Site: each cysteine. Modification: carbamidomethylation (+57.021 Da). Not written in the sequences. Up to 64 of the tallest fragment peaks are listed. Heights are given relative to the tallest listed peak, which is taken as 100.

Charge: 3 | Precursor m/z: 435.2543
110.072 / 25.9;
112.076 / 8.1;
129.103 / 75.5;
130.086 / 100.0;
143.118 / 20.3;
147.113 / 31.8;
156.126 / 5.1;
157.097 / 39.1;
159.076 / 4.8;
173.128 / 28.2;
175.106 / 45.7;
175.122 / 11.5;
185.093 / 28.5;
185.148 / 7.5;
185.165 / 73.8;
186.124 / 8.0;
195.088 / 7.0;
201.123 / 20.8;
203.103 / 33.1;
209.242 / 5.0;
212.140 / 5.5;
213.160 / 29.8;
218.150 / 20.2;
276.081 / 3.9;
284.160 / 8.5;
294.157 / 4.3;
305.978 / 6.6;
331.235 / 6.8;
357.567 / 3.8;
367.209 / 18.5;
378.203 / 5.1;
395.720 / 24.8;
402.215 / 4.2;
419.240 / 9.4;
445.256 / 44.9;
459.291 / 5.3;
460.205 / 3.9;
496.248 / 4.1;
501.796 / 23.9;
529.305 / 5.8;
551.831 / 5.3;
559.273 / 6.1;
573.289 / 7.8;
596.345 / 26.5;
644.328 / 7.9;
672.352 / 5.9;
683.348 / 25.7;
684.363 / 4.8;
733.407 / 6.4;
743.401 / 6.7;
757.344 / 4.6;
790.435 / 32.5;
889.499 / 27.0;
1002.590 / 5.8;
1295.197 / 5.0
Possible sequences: {"TTVIVGHHQLAK": "99%"}
Mass error: +0.2 ppm; Cleavages seen: 10 of 11; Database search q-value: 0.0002; Protein's organism: Homo sapiens; Precursor neutral mass: 1302.741 Da; Residues whose order the peaks leave open: none
Fragment annotation: 147.113: y1, 218.150: y2, 331.235: y3, 459.291: y4, 596.345: y5, 733.407: y6, 367.209: y6++, 790.435: y7, 395.720: y7++, 889.499: y8, 445.256: y8++, 1002.590: y9, 501.796: y9++, 203.103: b2, 129.103: y1-H2O, 130.086: y1-NH3, 201.123: y2-NH3, 185.093: b2-H2O, 284.160: b3-H2O, 175.106: a2, 157.097: int. VG, 185.165: int. VI-CO, 195.088: int. GH, 213.160: int. VI, 294.157: int. VGH, 460.205: int. GHHQ, 110.072: imm(H)

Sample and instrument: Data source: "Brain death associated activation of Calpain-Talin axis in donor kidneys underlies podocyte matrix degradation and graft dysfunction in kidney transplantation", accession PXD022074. Source organism: Homo sapiens. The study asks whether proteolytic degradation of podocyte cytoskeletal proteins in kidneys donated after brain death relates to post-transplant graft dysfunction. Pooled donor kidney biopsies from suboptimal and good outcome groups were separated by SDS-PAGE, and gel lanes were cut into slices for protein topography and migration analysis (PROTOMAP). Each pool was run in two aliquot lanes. Cleavage enzyme: trypsin. The mass spectrometer used for acquisition was Q Exactive HF.